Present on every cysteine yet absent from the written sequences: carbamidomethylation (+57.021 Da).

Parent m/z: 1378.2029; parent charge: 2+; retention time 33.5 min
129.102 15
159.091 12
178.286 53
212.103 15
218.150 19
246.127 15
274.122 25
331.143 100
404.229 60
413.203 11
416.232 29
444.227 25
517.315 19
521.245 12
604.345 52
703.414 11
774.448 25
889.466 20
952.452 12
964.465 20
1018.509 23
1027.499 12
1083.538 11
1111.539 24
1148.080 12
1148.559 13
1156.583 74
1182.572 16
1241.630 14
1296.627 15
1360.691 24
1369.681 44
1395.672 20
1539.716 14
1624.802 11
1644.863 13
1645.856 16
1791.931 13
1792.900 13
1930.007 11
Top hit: CLGIPNTAHFANVTQIEDAVSLWAK
Conf.: secure, 99%
Alternatives: nothing close
PTMs: only the fixed ones; Monoisotopic mass: 2754.3799 Da; Error: +4.1 ppm; Intensity explained: 85%; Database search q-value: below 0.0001
Assignments:
218.150 y2
404.229 y3
517.315 y4
604.345 y5
703.414 y6
774.448 y7
889.466 y8
1018.509 y9
1360.691 y12
1644.863 y15
1791.931 y16
1156.583 y21^2
1241.630 y23^2
274.122 b2
331.143 b3
444.227 b4
964.465 b9
1111.539 b10
1182.572 b11
1296.627 b12
1395.672 b13
1624.802 b15
129.102 y1-18
1148.080 y21-17^2
246.127 a2
416.232 a4
1083.538 a10
1369.681 parent-17^2
212.103 int(PN)
521.245 int(PNTAH)
159.091 imm. W
1645.856 y15 13C

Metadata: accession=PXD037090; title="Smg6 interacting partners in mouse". The sample analysed here came from Mus musculus. Recorded for this sample: material: chromatoid body from testis; genotype: Smg6 germ-cell conditional knockout (Ngn3-Cre); extract: DDX4 immunoprecipitation (chromatoid body isolation). Proteins were digested with trypsin. Fragment spectra were generated by HCD and measured on LTQ Orbitrap Elite.